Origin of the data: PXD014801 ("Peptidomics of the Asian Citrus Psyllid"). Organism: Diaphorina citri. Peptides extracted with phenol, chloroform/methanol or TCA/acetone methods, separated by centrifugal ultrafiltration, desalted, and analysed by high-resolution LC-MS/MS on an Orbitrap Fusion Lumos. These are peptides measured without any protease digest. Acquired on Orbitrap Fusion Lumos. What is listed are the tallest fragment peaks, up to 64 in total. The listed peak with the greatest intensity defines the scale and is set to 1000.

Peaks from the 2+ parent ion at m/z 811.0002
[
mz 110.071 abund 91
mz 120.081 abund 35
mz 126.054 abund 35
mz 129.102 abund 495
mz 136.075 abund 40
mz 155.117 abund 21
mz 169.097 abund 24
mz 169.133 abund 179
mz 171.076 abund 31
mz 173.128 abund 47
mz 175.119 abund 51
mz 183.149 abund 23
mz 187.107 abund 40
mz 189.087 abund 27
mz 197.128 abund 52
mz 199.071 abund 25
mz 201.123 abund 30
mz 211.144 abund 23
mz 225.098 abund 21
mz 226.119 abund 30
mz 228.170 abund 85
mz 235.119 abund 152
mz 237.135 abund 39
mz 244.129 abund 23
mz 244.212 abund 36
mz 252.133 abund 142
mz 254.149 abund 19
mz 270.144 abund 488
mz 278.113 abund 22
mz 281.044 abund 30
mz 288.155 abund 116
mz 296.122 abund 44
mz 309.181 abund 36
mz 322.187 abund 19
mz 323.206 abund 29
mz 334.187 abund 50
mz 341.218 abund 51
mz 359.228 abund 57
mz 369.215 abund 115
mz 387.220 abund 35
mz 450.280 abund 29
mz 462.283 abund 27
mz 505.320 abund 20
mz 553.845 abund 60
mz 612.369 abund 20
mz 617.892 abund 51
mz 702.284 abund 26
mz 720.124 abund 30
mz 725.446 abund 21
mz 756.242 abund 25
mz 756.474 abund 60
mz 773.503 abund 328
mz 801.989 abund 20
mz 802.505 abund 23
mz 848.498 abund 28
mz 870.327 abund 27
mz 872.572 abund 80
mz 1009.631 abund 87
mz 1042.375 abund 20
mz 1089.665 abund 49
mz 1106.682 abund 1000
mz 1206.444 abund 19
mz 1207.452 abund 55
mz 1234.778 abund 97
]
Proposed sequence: VSTVKPHVPLIKFR
Posterior probability: 99%
Elemental formula: C77H129N21O17
From protein: Uncharacterized protein LOC113468189 (LOC113468189, A0A3Q0IWZ0)
Precursor neutral mass: 1619.986 Da
Order not shown by the fragments: V1-S2, P9-I11
Matched peaks: 110.07 -> imm(H) | 120.08 -> imm(F) | 169.10 -> b2-H2O | 169.13 -> int. VP-CO | 171.08 -> int. ST-H2O | 173.13 -> int. TV-CO | 175.12 -> y1 | 183.15 -> int. PL-CO | 187.11 -> b2 | 189.09 -> int. ST | 197.13 -> int. VP | 201.12 -> int. TV | 211.14 -> int. PL | 228.17 -> int. VK | 235.12 -> int. PH | 237.14 -> int. HV | 270.14 -> b3-H2O | 288.16 -> b3 | 322.19 -> y2 | 334.19 -> int. PHV | 359.23 -> a4 | 369.22 -> b4-H2O | 387.22 -> b4 | 450.28 -> y3 | 462.28 -> int. VKPH | 505.32 -> y8++ | 553.85 -> y9++ | 612.37 -> b6 | 617.89 -> y10++ | 756.47 -> y6-NH3 | 773.50 -> y6 | 801.99 -> parent-H2O++ | 848.50 -> b8 | 872.57 -> y7 | 1009.63 -> y8 | 1089.67 -> y9-NH3 | 1106.68 -> y9 | 1234.78 -> y10